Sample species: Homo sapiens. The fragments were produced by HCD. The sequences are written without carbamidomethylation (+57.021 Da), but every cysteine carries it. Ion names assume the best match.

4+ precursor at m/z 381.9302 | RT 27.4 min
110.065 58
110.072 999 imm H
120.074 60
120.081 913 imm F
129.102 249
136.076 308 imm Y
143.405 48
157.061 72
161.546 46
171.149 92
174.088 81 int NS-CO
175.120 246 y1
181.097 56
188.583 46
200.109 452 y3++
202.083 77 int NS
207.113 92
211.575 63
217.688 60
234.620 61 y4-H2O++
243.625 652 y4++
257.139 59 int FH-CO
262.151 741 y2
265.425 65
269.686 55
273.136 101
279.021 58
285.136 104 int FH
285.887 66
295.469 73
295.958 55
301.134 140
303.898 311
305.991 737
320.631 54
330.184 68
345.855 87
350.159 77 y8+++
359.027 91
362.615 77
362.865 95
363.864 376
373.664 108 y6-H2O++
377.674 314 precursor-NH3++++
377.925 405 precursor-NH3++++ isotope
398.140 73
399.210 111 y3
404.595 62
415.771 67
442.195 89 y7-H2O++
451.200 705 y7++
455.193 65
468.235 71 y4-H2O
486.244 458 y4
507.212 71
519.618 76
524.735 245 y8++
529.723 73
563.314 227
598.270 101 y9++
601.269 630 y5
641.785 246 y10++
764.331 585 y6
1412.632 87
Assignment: KNSFFHYDSHSR
Estimated confidence: 0.99
Competing matches: none found
Elemental formula: C68H93N21O20 | Matched intensity: 68% | Bonds covered: 10 of 11 | Species: Homo sapiens | Observed mass: 1523.692 Da | Order not shown by the fragments: K1-N2